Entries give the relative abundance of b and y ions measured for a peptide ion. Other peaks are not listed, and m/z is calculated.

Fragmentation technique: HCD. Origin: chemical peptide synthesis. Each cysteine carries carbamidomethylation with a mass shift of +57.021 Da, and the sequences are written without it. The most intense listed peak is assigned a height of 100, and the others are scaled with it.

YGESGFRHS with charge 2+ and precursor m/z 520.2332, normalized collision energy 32
1) 106.050	3 [y1]
2) 221.092	52 [b2]
3) 243.109	8 [y2]
4) 302.154	3 [y5++]
5) 345.670	16 [y6++]
6) 350.135	13 [b3]
7) 399.210	8 [y3]
8) 410.191	11 [y7++]
9) 437.167	2 [b4]
10) 438.702	29 [y8++]
11) 467.712	9 [b8++]
12) 546.278	10 [y4]
13) 603.300	45 [y5]
14) 690.332	94 [y6]
15) 797.358	8 [b7]
16) 819.374	39 [y7]
17) 876.396	100 [y8]

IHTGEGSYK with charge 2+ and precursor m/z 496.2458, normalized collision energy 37
1) 147.113	55 [y1]
2) 251.150	100 [b2]
3) 310.176	28 [y2]
4) 397.208	7 [y3]
5) 439.704	48 [y8++]
6) 454.230	21 [y4]
7) 583.272	5 [y5]
8) 640.294	38 [y6]
9) 741.341	81 [y7]
10) 878.400	6 [y8]

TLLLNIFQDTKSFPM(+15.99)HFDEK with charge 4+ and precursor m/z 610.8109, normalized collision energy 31
1) 147.113	7 [y1]
2) 215.139	100 [b2]
3) 276.155	27 [y2]
4) 328.223	25 [b3]
5) 441.307	3 [b4]
6) 460.203	11 [y7++]
7) 538.251	9 [y4]
8) 555.350	1 [b5]
9) 591.603	9 [y14+++]
10) 629.298	3 [y15+++]
11) 641.300	3 [y10++]
12) 667.312	5 [y16+++]
13) 675.310	11 [y5]
14) 691.824	13 [y11++]
15) 705.007	4 [y17+++]
16) 749.338	19 [y12++]
17) 813.367	18 [y13++]
18) 822.345	1 [y6]
19) 886.901	64 [y14++]
20) 919.398	26 [y7]
21) 943.443	15 [y15++]
22) 1000.465	28 [y16++]
23) 1025.527	3 [b17++]
24) 1057.007	5 [y17++]
25) 1066.466	4 [y8]
26) 1153.498	9 [y9]
27) 1281.593	1 [y10]
28) 1382.641	3 [y11]
29) 1497.668	2 [y12]

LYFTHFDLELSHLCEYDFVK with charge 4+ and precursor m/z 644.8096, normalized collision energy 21
1) 147.113	1 [y1]
2) 277.155	15 [b2]
3) 638.970	2 [y15+++]
4) 640.322	2 [b10++]
5) 649.298	1 [y10++]
6) 684.656	5 [y16+++]
7) 705.840	3 [y11++]
8) 718.338	7 [y17+++]
9) 767.361	100 [y18+++]
10) 770.361	3 [y12++]
11) 821.716	35 [y19+++]
12) 826.903	3 [y13++]
13) 884.417	2 [y14++]
14) 957.951	2 [y15++]

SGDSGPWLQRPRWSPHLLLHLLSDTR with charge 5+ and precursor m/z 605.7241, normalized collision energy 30
1) 145.061	32 [b2]
2) 175.119	5 [y1]
3) 260.088	17 [b3]
4) 276.167	100 [y2]
5) 347.120	3 [b4]
6) 391.194	2 [y3]
7) 421.230	17 [y7++]
8) 477.772	5 [y8++]
9) 478.226	23 [y4]
10) 534.314	3 [y9++]
11) 590.856	3 [y10++]
12) 591.310	43 [y5]
13) 615.636	5 [b16+++]
14) 653.331	7 [b17+++]
15) 659.385	4 [y11++]
16) 691.026	6 [b18+++]
17) 704.394	32 [y6]
18) 728.720	2 [b19+++]
19) 774.407	5 [b20+++]
20) 841.453	16 [y7]
21) 893.498	3 [y22+++]
22) 922.951	4 [b16++]
23) 954.537	5 [y8]
24) 1036.035	2 [b18++]
25) 1067.621	2 [y9]
26) 1092.577	7 [b19++]